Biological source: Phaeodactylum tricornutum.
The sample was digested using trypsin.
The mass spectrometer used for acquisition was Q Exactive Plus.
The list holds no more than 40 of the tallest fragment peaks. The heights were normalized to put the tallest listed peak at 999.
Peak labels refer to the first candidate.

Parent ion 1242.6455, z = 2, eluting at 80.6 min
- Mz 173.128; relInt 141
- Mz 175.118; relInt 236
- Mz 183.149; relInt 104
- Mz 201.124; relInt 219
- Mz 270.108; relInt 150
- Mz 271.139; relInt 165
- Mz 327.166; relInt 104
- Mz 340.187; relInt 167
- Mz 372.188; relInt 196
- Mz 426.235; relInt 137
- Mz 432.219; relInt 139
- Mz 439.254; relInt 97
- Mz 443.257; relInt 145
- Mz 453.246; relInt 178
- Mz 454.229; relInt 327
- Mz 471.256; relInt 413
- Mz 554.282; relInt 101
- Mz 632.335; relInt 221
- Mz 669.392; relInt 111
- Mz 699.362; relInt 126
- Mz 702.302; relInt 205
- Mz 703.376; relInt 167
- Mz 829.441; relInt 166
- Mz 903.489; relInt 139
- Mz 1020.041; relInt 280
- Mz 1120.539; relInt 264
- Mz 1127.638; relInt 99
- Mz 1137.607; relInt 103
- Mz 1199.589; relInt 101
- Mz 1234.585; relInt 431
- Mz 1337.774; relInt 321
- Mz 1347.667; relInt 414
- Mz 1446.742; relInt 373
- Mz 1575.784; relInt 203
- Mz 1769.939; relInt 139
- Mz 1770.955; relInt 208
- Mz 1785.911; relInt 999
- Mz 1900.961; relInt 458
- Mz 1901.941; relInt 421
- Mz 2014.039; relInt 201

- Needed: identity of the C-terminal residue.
  Arginine, R.

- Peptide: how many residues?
  23 residues.

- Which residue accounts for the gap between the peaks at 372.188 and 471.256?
  For a gap of 99.068, the match is valine (V), with residue mass 99.068.

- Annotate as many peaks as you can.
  {"175.118": "y1", "432.219": "y3", "632.335": "y5", "703.376": "y6", "903.489": "y8", "1120.539": "y10", "1234.585": "y11", "1347.667": "y12", "1446.742": "y13", "1575.784": "y14", "1785.911": "y16", "1900.961": "y17", "2014.039": "y18", "201.124": "b2", "372.188": "b4", "471.256": "b5", "699.362": "b7", "1137.607": "b11", "453.246": "b5-H2O", "454.229": "b5-NH3", "173.128": "a2", "271.139": "int GNV", "340.187": "int PLE", "439.254": "int IDPL"}

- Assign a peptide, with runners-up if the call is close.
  {"SLGNVIDPLEVINGC[+57.0215]SLASLQER": "almost certain"}

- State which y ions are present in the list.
  y1, y3, y5, y6, y8, y10, y11, y12, y13, y14, y16, y17 and y18.

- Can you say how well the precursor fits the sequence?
  Error +3.0 ppm vs. calculated m/z 1242.6418.